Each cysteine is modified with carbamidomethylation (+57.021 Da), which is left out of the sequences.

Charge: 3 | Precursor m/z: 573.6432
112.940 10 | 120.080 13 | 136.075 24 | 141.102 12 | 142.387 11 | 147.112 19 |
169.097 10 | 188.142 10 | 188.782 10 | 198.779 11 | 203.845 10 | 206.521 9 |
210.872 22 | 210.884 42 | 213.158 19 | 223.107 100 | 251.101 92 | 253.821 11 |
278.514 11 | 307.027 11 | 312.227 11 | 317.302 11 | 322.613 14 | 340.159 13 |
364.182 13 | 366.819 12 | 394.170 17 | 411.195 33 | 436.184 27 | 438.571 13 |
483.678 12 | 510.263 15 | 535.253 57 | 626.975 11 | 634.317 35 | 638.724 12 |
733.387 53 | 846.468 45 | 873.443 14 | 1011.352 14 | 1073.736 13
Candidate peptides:
* SYLPAGNAVIVVVCEK: firm
Molecular formula: C77H127N19O23S
Mass error: +0.3 ppm
Backbone bonds with an ion: 8 of 15
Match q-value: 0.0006
From protein: Probable aminopeptidase NPEPL1 (LOC116306163, A0A6P8IY42)
Position in protein: 99-114
Observed mass: 1717.908 Da
Order not fixed by the main ion series: S1-Y2, P4-V9, C14-E15
Fragment assignments: 223.107 -> a2 | 251.101 -> b2 | 535.253 -> y4 | 733.387 -> y6 | 846.468 -> y7 | 634.317 -> y5 | 411.195 -> internal PAGNA | 436.184 -> y3 | 136.075 -> imm(Y) | 147.112 -> y1 | 213.158 -> internal VI | 510.263 -> internal PAGNAV | 873.443 -> b9 | 364.182 -> b3 | 340.159 -> internal PAGN | 141.102 -> internal PA-CO | 312.227 -> internal VIV | 169.097 -> internal PA

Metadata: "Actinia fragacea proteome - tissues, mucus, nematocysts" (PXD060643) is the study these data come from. The analysed material came from Actinia fragacea. Sample details: extract: SDT buffer protein extract, trypsin digest. The digest was prepared with trypsin. Instrument of acquisition: Q Exactive HF.